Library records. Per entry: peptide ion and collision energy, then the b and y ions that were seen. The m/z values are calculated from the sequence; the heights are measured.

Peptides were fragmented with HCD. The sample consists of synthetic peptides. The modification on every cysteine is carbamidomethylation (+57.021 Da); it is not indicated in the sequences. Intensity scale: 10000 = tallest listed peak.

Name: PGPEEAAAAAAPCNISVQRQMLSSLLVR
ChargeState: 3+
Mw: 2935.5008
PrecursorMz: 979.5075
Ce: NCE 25
Mz: [381.177, 510.219, 581.257, 652.294, 723.331, 794.368, 865.405, 936.442, 1001.040, 1036.559, 1072.077, 1107.596, 1143.115, 1178.633, 1214.152, 1278.673]
abundance: [1428, 4285, 1428, 1428, 5713, 4285, 4285, 5713, 10000, 8569, 10000, 10000, 8569, 5713, 5713, 1428]
label: ["b4+", "b5+", "b6+", "b7+", "b8+", "b9+", "b10+", "b11+", "y17++", "y18++", "y19++", "y20++", "y21++", "y22++", "y23++", "y24++"]

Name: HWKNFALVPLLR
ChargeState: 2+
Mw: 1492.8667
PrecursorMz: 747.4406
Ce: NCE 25
Mz: [175.119, 288.203, 324.146, 452.240, 498.340, 566.283, 585.872, 597.408, 678.911, 710.492, 713.352, 781.529, 784.389, 897.473, 928.598, 996.541, 1042.641, 1170.736, 1319.762, 1356.815]
abundance: [1400, 200, 10000, 1500, 3000, 300, 600, 1000, 5098, 1300, 1100, 2000, 600, 700, 1700, 1899, 4099, 8101, 400, 1000]
label: ["y1+", "y2+", "b2+", "b3+", "y4+", "b4+", "y10++", "y5+", "y11++", "y6+", "b5+", "y7+", "b6+", "b7+", "y8+", "b8+", "y9+", "y10+", "b11+", "y11+"]

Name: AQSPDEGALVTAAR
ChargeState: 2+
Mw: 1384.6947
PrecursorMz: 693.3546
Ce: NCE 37
Mz: [175.119, 200.103, 246.156, 287.135, 317.193, 418.241, 517.309, 550.291, 593.807, 630.393, 701.430, 758.452, 887.495, 1002.521, 1099.574, 1186.606]
abundance: [2400, 9199, 900, 2700, 1200, 4199, 4500, 1500, 200, 5098, 2500, 9502, 8198, 5698, 10000, 6201]
label: ["y1+", "b2+", "y2+", "b3+", "y3+", "y4+", "y5+", "y11++", "y12++", "y6+", "y7+", "y8+", "y9+", "y10+", "y11+", "y12+"]

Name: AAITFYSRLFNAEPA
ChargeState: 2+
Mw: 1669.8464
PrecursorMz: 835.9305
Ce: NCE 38
Mz: [143.081, 187.108, 256.166, 357.213, 504.282, 667.345, 910.478, 1004.516, 1023.562, 1167.579, 1170.631, 1284.674, 1314.648, 1355.711, 1415.695, 1484.753]
abundance: [300, 10000, 500, 500, 200, 100, 700, 300, 200, 500, 200, 400, 500, 300, 400, 1300]
label: ["b2+", "y2+", "b3+", "b4+", "b5+", "b6+", "b8+", "y9+", "b9+", "y10+", "b10+", "b11+", "y11+", "b12+", "y12+", "b13+"]

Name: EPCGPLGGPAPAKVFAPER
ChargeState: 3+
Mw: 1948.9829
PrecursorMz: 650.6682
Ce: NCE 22
Mz: [310.164, 401.214, 423.745, 472.251, 507.790, 591.835, 619.320, 620.346, 648.857, 705.399, 718.388, 753.925, 782.436, 862.451, 1014.573]
abundance: [100, 400, 300, 500, 1600, 1000, 1300, 2400, 10000, 500, 600, 2800, 2800, 800, 100]
label: ["y5++", "y3+", "y7++", "y4+", "y9++", "y11++", "y5+", "y12++", "y13++", "y14++", "y6+", "y15++", "y16++", "y17++", "y9+"]